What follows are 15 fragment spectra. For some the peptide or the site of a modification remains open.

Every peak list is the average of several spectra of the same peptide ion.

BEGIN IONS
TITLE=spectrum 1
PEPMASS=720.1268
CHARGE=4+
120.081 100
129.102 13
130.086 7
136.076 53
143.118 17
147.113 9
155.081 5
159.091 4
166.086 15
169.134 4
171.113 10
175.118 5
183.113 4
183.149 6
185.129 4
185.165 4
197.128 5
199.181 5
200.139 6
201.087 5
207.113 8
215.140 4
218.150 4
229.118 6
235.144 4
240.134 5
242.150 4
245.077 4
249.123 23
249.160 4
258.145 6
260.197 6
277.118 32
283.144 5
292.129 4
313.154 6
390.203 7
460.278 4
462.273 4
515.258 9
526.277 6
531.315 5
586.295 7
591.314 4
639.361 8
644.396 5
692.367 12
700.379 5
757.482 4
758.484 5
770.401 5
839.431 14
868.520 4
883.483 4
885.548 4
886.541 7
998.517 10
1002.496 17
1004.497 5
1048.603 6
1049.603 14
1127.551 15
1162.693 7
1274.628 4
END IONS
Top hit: GLSFGGSLIRPEATGYGLVYFTEAMLK - good, 90%
Modifications: none
Peaks accounted for: 120.081 [immonium F] | 136.076 [immonium Y] | 249.123 [int. FT] | 143.118 [a2] | 1002.496 [y8] | 839.431 [y7] | 129.102 [y1-H2O] | 692.367 [y6] | 171.113 [b2] | 147.113 [y1] | 130.086 [y1-NH3] | 258.145 [b3] | 260.197 [y2] | 201.087 [int. EA] | 240.134 [b3-H2O] | 292.129 [int. SFG] | 462.273 [y4] | 591.314 [y5]

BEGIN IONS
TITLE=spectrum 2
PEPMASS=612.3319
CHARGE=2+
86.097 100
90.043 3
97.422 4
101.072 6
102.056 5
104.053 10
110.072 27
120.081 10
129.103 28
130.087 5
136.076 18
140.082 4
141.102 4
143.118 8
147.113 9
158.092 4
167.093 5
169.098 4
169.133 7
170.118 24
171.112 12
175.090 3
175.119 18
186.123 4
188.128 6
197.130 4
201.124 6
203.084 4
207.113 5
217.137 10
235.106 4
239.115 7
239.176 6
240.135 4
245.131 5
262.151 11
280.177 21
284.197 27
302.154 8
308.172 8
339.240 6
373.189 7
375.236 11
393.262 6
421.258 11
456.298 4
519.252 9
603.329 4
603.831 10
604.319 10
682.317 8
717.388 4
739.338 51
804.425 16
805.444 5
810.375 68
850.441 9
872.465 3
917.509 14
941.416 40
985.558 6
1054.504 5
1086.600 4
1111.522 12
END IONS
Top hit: HTIMVAN[+0.9840]LAPR - firm, 99%
Modifications: deamidation on N7
Peaks accounted for: 86.097 [immonium L/I] | 110.072 [immonium H] | 175.119 [y1] | 603.831 [prec-NH3 2+] | 104.053 [immonium M] | 302.154 [int. MVA] | 239.115 [b2] | 985.558 [y9] | 1086.600 [y10] | 603.329 [prec-H2O 2+] | 456.298 [y4] | 158.092 [y1-NH3] | 872.465 [y8]

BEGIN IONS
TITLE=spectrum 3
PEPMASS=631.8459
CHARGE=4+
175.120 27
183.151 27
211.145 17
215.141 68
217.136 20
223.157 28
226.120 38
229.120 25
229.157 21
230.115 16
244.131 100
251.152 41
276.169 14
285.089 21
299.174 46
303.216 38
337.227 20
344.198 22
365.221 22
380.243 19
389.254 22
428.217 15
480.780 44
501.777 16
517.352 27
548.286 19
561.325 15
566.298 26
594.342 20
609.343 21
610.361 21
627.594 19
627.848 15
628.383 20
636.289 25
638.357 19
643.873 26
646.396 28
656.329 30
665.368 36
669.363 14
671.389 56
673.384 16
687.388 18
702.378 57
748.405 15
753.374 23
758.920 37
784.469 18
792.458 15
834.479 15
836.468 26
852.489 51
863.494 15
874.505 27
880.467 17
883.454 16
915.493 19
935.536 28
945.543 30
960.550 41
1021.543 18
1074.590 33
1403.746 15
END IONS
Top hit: HLESVVTNKISEIEADLEKLTR - firm, 99%
Modifications: none
Peaks accounted for: 702.378 [y12 2+] | 251.152 [b2] | 758.920 [y13 2+] | 665.368 [b6] | 1074.590 [y9] | 945.543 [y8] | 223.157 [a2] | 646.396 [y5] | 175.120 [y1] | 517.352 [y4] | 874.505 [y7] | 566.298 [b5] | 389.254 [y3] | 344.198 [int. TNK] | 594.342 [y10 2+] | 628.383 [y5-H2O] | 380.243 [y6 2+] | 548.286 [b5-H2O] | 627.594 [prec-NH3 4+] | 880.467 [b8] | 883.454 [b16 2+] | 627.848 [prec-NH3 4+ 13C] | 561.325 [b10 2+] | 748.405 [b7-H2O] | 1403.746 [y12] | 669.363 [b12 2+] | 276.169 [y2]

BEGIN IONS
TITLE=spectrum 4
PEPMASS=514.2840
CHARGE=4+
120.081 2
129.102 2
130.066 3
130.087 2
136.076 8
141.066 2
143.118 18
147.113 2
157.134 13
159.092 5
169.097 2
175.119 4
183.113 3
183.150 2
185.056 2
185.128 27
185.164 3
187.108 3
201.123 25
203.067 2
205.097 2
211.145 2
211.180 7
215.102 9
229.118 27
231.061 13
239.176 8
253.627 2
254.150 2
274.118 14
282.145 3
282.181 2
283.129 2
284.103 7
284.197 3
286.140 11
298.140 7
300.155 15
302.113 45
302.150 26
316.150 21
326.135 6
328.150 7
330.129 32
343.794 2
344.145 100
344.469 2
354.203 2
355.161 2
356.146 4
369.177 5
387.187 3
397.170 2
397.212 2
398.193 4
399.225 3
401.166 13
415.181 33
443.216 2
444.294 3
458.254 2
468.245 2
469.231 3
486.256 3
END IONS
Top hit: HRPDITTYLLGSNAAAVVR - tentative, 60%
Peaks accounted for: 136.076 [immonium Y] | 175.119 [y1] | 187.108 [b3-H2O 2+] | 444.294 [y4] | 253.627 [b4 2+]

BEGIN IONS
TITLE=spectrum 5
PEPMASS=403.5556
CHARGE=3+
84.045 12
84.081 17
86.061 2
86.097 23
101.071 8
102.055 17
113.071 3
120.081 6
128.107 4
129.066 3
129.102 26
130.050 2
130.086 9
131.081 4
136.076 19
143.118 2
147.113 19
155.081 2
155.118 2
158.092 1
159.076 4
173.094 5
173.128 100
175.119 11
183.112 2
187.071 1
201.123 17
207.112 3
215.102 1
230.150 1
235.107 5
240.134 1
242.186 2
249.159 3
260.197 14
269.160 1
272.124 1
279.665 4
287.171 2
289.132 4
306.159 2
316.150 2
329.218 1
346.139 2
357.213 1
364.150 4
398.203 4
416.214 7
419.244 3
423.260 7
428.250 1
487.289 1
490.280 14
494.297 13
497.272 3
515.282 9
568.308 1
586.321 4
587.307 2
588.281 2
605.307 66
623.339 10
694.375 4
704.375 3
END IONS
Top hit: GTKEVAEAYLK - firm, 99%
Modifications: none
Peaks accounted for: 129.102 [y1-H2O] | 86.097 [immonium L/I] | 136.076 [immonium Y] | 147.113 [y1] | 102.055 [immonium E] | 84.081 [immonium K-NH3] | 260.197 [y2] | 494.297 [y4] | 84.045 [immonium E-H2O] | 623.339 [y5] | 515.282 [b5] | 130.086 [y1-NH3] | 423.260 [y3] | 416.214 [b4] | 235.107 [int. AY] | 364.150 [int. EAY] | 159.076 [b2] | 586.321 [b6] | 694.375 [y6] | 131.081 [a2] | 398.203 [b4-H2O] | 207.112 [int. AY-CO] | 497.272 [b5-H2O] | 287.171 [b3] | 242.186 [y2-H2O] | 346.139 [int. EAY-H2O] | 568.308 [b6-H2O] | 272.124 [int. AEA] | 357.213 [int. KEV] | 230.150 [int. TK] | 428.250 [int. KEVA] | 269.160 [b3-H2O] | 487.289 [a5]

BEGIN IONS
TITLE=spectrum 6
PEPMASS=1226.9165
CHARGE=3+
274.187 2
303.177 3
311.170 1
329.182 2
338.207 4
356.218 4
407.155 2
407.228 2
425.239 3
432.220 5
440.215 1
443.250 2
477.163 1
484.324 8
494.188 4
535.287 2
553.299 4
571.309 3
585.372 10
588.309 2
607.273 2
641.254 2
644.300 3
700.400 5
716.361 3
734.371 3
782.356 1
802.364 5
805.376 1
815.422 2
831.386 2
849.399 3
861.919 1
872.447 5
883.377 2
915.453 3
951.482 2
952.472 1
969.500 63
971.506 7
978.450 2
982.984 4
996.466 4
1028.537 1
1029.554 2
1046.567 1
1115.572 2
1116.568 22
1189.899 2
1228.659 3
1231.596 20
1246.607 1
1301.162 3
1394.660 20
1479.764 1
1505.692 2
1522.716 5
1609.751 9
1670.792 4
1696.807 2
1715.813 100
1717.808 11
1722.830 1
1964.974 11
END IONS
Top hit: HLN[+0.9840]GNGVEIIDISPMGC[+57.0215]RTGFYMSLIGTPDEQR - tentative, 45%; alternatively HLNGN[+0.9840]GVEIIDISPMGC[+57.0215]RTGFYMSLIGTPDEQR - tentative, 45%
Localization is not certain.
Peaks accounted for under the best match: 802.364 [y7] | 432.220 [y3] | 849.399 [y15-NH3 2+] | 915.453 [y8] | 644.300 [y5] | 303.177 [y2] | 1115.572 [y10] | 1696.807 [y15-H2O] | 1246.607 [y11] | 1028.537 [y9]

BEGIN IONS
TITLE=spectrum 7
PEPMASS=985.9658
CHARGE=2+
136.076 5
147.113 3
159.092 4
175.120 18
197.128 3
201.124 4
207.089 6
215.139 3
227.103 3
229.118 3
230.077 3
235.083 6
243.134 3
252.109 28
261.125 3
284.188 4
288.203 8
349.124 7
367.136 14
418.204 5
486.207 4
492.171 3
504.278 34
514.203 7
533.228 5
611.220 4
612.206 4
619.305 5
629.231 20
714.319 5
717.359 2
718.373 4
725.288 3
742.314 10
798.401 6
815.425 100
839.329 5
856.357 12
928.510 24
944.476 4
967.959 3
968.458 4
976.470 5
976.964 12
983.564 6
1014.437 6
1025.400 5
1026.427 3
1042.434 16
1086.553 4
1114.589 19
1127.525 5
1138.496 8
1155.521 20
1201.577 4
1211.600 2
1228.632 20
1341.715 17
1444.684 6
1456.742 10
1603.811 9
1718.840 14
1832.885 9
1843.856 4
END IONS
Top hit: HNDFDLN[+0.9840]WIPVDSIER - firm, 99%
Modifications: deamidation on N7
Peaks accounted for: 815.425 [y7] | 504.278 [y4] | 252.109 [b2] | 928.510 [y8] | 629.231 [b5] | 1114.589 [y9] | 175.120 [y1] | 367.136 [b3] | 976.964 [prec-H2O 2+] | 742.314 [b6] | 1138.496 [b9-H2O] | 514.203 [b4] | 349.124 [b3-H2O] | 235.083 [b2-NH3] | 798.401 [y7-NH3] | 619.305 [y5] | 839.329 [b7-H2O] | 714.319 [a6] | 612.206 [b5-NH3] | 611.220 [b5-H2O] | 486.207 [a4] | 201.124 [int. SI] | 718.373 [y6] | 159.092 [immonium W] | 492.171 [int. NDFD] | 215.139 [int. IE-CO] | 229.118 [int. DL] | 230.077 [int. ND] | 725.288 [b6-NH3] | 197.128 [int. PV] | 243.134 [int. IE] | 1211.600 [y10-H2O]

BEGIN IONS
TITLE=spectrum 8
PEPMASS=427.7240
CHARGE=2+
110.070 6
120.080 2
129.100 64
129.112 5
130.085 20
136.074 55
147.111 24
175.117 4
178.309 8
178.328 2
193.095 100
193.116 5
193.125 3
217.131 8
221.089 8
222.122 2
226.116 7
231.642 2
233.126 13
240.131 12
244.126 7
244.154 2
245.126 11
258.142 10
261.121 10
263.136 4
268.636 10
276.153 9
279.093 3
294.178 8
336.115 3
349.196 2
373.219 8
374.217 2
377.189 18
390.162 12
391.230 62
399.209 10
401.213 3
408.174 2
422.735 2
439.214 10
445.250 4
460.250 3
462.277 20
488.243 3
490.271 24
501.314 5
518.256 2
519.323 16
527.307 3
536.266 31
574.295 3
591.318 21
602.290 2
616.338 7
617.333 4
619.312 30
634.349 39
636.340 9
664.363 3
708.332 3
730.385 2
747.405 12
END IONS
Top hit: GYDKPFK - firm, 99%
Modifications: none
Peaks accounted for: 193.095 [a2] | 129.100 [y1-H2O] | 391.230 [y3] | 136.074 [immonium Y] | 634.349 [y5] | 147.111 [y1] | 130.085 [y1-NH3] | 519.323 [y4] | 245.126 [int. PF] | 399.209 [y6 2+] | 217.131 [int. PF-CO] | 373.219 [y3-H2O] | 294.178 [y2] | 221.089 [b2] | 244.126 [int. DK] | 616.338 [y5-H2O] | 501.314 [y4-H2O] | 617.333 [y5-H2O 13C] | 279.093 [int. YD] | 488.243 [int. DKPF] | 336.115 [b3] | 708.332 [b6] | 120.080 [immonium F] | 374.217 [y3-H2O 13C]

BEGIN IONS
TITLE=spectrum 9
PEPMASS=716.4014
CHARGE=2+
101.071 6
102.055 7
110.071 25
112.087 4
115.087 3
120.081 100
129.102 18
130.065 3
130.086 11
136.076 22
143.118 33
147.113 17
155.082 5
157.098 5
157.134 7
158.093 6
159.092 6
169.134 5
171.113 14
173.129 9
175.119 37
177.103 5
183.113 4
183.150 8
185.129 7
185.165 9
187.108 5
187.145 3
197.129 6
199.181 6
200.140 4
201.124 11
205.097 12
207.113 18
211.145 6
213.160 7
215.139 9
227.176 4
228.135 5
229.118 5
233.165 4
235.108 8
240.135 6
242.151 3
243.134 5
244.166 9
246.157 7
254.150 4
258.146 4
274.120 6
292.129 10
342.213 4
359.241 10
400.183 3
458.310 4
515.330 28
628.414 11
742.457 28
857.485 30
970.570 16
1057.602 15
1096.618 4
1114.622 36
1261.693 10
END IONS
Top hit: GLFGSLDNLGVLAR - firm, 99%
Modifications: none
Peaks accounted for: 120.081 [immonium F] | 175.119 [y1] | 1114.622 [y11] | 143.118 [a2] | 857.485 [y8] | 515.330 [y5] | 742.457 [y7] | 129.102 [int. GV-CO] | 970.570 [y9] | 1057.602 [y10] | 171.113 [b2] | 205.097 [int. FG] | 201.124 [int. SL] | 628.414 [y6] | 1261.693 [y12] | 359.241 [y3] | 292.129 [int. FGS] | 173.129 [int. SL-CO] | 185.165 [int. VL-CO] | 185.129 [int. LA] | 246.157 [y2] | 213.160 [int. VL] | 157.134 [int. LA-CO] | 158.093 [y1-NH3] | 274.120 [int. FGS-H2O] | 240.135 [int. GSL-H2O] | 229.118 [int. LD] | 157.098 [int. GV] | 177.103 [int. FG-CO] | 228.135 [int. NL] | 342.213 [y3-NH3] | 258.146 [int. GSL] | 183.113 [int. SL-H2O] | 1096.618 [y11-H2O] | 458.310 [y4] | 112.087 [immonium R-NH3] | 200.140 [int. NL-CO] | 400.183 [int. DNLG]

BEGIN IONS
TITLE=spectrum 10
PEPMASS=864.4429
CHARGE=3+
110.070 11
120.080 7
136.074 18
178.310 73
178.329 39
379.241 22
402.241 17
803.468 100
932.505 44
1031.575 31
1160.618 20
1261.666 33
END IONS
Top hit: HKIPTAEYQN[+0.9840]FTEVEPALAYLR - good, 90%
Modifications: deamidation on N10
Peaks accounted for: 803.468 [y7] | 932.505 [y8] | 1261.666 [y11] | 1031.575 [y9] | 379.241 [b3] | 1160.618 [y10] | 136.074 [immonium Y] | 402.241 [y7 2+] | 110.070 [immonium H] | 120.080 [immonium F]

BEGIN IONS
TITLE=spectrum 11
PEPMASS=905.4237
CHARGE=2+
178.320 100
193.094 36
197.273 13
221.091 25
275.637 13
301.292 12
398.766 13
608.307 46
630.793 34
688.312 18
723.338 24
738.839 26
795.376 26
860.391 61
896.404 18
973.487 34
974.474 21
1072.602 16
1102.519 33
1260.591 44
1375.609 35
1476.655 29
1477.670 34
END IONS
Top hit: GYLTDGTELHDTNFAR - firm, 99%
Modifications: none
Peaks accounted for: 860.391 [y7] | 608.307 [y5] | 1260.591 [y11] | 193.094 [a2] | 1375.609 [y12] | 973.487 [y8] | 1477.670 [y13 13C] | 630.793 [y11 2+] | 1102.519 [y9] | 1476.655 [y13] | 795.376 [y14 2+] | 738.839 [y13 2+] | 221.091 [b2] | 723.338 [y6] | 974.474 [y8 13C] | 688.312 [y12 2+] | 896.404 [prec-H2O 2+]

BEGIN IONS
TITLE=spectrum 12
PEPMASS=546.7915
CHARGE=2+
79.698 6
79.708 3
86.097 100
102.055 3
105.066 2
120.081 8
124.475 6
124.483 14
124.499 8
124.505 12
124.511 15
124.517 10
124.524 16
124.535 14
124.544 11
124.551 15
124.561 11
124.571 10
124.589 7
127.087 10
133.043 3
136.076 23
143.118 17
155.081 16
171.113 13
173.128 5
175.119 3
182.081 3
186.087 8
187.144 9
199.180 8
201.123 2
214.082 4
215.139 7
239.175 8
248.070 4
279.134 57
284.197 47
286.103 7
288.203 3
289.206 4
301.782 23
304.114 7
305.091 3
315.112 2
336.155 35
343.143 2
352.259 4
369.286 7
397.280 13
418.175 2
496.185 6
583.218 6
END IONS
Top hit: GLILLSC[+57.0215]GPY - firm, 99%
Modifications: carbamidomethylation on C7
Peaks accounted for: 86.097 [immonium L/I] | 279.134 [y2] | 284.197 [b3] | 336.155 [y3] | 136.076 [immonium Y] | 143.118 [a2] | 155.081 [int. GP] | 397.280 [b4] | 171.113 [b2] | 127.087 [int. GP-CO] | 369.286 [a4] | 583.218 [y5] | 496.185 [y4] | 173.128 [int. LS-CO] | 248.070 [int. SC[+57.0215]] | 182.081 [y1] | 305.091 [int. SC[+57.0215]G] | 133.043 [immonium C(cam)] | 201.123 [int. LS] | 418.175 [int. LSC[+57.0215]G] | 315.112 [int. C[+57.0215]GP]

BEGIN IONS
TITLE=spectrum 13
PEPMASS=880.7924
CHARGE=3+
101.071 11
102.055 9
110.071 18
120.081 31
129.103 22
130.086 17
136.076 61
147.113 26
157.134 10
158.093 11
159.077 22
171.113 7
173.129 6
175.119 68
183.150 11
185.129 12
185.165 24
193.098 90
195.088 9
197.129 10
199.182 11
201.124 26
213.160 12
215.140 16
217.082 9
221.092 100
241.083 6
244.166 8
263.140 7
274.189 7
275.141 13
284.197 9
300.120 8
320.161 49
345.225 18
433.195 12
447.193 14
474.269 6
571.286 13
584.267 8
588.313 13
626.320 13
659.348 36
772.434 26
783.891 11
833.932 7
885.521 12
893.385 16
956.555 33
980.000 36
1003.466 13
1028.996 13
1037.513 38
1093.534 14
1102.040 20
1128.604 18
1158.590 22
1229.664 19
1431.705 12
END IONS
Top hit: GYVLENGHVVLSDTGDVLLANEAVR - good, 90%
Modifications: none
Peaks accounted for: 221.092 [b2] | 193.098 [a2] | 175.119 [y1] | 136.076 [immonium Y] | 320.161 [b3] | 659.348 [y6] | 772.434 [y7] | 201.124 [int. LS] | 185.165 [int. VL-CO] | 159.077 [int. TG] | 110.071 [immonium H] | 345.225 [y3] | 571.286 [y5-NH3] | 588.313 [y5] | 626.320 [b12-NH3 2+] | 185.129 [int. LA] | 213.160 [int. VL] | 885.521 [y8] | 158.093 [y1-NH3] | 157.134 [int. LA-CO] | 102.055 [immonium E] | 217.082 [int. DT] | 195.088 [int. GH] | 274.189 [y2] | 171.113 [int. AV] | 263.140 [int. YV] | 173.129 [int. LS-CO] | 474.269 [y4]

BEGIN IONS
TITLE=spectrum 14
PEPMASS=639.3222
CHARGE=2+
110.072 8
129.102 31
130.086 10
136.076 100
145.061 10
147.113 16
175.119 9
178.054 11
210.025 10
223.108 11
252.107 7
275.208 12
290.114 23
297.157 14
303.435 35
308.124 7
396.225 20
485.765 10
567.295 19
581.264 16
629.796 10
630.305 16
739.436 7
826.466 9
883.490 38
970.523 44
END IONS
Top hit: GSYSGSTYTVKK - firm, 99%
Modifications: none
Peaks accounted for: 136.076 [immonium Y] | 970.523 [y9] | 883.490 [y8] | 129.102 [y1-H2O] | 290.114 [b3-H2O] | 567.295 [y10 2+] | 147.113 [y1] | 275.208 [y2] | 130.086 [y1-NH3] | 485.765 [y9 2+] | 145.061 [b2] | 826.466 [y7] | 308.124 [b3] | 739.436 [y6]

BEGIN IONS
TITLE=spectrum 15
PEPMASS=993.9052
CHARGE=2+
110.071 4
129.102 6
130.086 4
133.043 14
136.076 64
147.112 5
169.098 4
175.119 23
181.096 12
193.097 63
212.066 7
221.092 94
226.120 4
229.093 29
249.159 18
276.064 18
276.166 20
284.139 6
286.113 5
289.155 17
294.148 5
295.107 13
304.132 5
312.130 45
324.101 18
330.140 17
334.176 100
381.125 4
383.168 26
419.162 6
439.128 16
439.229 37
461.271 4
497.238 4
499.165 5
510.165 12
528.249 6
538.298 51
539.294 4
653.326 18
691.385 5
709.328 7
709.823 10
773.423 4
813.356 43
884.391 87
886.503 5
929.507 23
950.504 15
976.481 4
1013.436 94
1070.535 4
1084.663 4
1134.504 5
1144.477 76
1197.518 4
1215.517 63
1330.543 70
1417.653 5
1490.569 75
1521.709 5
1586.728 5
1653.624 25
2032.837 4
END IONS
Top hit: GYLYC[+57.0215]DAMEAC[+57.0215]DVYTR - firm, 99%
Modifications: carbamidomethylation on C5 and carbamidomethylation on C11
Peaks accounted for: 334.176 [b3] | 221.092 [b2] | 1013.436 [y8] | 884.391 [y7] | 1144.477 [y9] | 1490.569 [y12] | 1330.543 [y11] | 136.076 [immonium Y] | 1215.517 [y10] | 193.097 [a2] | 538.298 [y4] | 813.356 [y6] | 439.229 [y3] | 1653.624 [y13] | 175.119 [y1] | 276.166 [y2] | 276.064 [int. C[+57.0215]D] | 324.101 [int. YC[+57.0215]] | 653.326 [y5] | 439.128 [int. YC[+57.0215]D] | 133.043 [immonium C(cam)] | 510.165 [int. YC[+57.0215]DA] | 497.238 [b4] | 539.294 [y4 13C]

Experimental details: Species: Escherichia coli. Peptide fragmentation: HCD.